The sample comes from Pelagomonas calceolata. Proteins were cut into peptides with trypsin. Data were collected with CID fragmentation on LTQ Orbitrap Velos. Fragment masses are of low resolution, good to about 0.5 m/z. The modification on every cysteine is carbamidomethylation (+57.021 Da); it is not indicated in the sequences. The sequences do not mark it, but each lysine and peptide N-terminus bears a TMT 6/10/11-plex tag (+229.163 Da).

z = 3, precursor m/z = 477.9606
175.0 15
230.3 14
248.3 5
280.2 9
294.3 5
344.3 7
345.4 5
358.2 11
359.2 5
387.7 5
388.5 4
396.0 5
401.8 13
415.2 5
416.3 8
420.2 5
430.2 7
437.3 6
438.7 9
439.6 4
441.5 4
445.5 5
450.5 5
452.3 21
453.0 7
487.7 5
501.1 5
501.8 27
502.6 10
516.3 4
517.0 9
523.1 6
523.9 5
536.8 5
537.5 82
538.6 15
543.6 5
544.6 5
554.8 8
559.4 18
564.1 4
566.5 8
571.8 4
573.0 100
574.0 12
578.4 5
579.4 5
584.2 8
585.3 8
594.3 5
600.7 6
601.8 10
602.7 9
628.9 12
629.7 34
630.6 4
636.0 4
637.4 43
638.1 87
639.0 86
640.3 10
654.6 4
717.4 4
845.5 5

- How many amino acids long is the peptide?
  Peptide length = 9 residues.

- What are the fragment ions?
  175.0 y1+, 358.2 b2++, 401.8 b3++, 430.2 y4+, 501.8 b5++, 537.5 b6++, 559.4 a1+, 573.0 b7++, 629.7 b8++, 717.4 y7+, 845.5 y8+

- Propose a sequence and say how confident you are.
  * KQSEAAALR (confident)

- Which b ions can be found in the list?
  b2, b3, b5, b6, b7 and b8.